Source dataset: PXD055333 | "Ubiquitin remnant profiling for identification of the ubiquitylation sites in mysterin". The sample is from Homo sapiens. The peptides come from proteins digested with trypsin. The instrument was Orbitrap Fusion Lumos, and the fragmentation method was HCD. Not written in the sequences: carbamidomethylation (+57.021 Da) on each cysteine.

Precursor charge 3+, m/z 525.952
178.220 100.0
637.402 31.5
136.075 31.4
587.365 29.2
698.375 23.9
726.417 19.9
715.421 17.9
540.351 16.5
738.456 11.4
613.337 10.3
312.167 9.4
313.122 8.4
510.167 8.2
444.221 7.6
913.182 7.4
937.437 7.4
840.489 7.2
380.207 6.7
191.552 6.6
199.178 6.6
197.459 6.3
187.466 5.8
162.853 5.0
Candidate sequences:
1. HFLVSGGYQGK(gg)LR, 0.90
Chemical formula: C71H110N22O19; Backbone bonds with an ion: 3 of 12; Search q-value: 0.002; Source protein: Protein THEMIS2 (THEMIS2, Q5TEJ8); Protein's organism: Homo sapiens; Residues the ladder does not order: H1-G7, G10-R13
Peak identities:
* 136.08 = immonium Y
* 312.17 = b6-H2O++
* 380.21 = b3-H2O
* 587.37 = y4
* 698.38 = b7
* 715.42 = y5